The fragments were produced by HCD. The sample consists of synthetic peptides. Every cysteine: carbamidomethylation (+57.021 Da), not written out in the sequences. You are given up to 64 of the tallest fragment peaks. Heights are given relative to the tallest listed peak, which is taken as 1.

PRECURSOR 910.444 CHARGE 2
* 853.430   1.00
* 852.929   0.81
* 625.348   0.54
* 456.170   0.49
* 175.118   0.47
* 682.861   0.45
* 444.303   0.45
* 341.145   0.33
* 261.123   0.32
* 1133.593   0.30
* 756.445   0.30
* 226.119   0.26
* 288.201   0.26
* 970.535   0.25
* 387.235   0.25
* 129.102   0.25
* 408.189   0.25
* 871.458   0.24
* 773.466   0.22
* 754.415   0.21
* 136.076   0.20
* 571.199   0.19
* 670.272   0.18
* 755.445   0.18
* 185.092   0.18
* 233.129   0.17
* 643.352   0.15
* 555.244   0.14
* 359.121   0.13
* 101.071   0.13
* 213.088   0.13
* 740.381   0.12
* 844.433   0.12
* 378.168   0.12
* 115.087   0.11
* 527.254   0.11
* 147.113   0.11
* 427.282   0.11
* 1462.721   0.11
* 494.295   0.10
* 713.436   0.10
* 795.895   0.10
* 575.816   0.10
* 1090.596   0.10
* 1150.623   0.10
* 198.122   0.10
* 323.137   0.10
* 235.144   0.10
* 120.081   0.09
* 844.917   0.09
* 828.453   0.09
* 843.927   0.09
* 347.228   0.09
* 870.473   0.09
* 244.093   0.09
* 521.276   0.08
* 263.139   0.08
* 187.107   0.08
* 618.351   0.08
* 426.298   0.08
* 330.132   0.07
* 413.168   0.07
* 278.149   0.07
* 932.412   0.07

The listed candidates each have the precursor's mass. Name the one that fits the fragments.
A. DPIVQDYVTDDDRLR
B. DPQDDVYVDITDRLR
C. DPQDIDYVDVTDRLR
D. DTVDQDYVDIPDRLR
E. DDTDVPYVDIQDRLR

B
How many b and y ions does each candidate match? 5 for A, 16 for B, 9 for C, 4 for D and 4 for E.

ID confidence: very high
Fragment annotation: 101.071 (imm(Q)); 136.076 (imm(Y)); 175.118 (y1); 185.092 (a2); 198.122 (internal-PQ-CO); 213.088 (b2); 226.119 (internal-PQ); 235.144 (internal-VY-CO); 244.093 (internal-QD); 263.139 (internal-VY); 288.201 (y2); 323.137 (b3-H2O); 330.132 (internal-DDV); 341.145 (b3); 359.121 (internal-QDD); 378.168 (internal-DVY); 427.282 (y3-NH3); 444.303 (y3); 456.170 (b4); 555.244 (internal-PQDDV); 571.199 (b5); 575.816 (y9++); 625.348 (y10++); 643.352 (y5-NH3); 670.272 (b6); 682.861 (y11++); 740.381 (y12++); 755.445 (y6-H2O); 756.445 (y6-NH3); 773.466 (y6); 795.895 (y13-NH3++); 843.927 (y14-H2O++); 844.433 (y14-NH3++); 852.929 (y14++); 853.430 (y14++ isotope); 870.473 (y7-H2O); 871.458 (y7-NH3); 932.412 (b8); 970.535 (y8-NH3); 1133.593 (y9-NH3); 1150.623 (y9); 1462.721 (y12-NH3)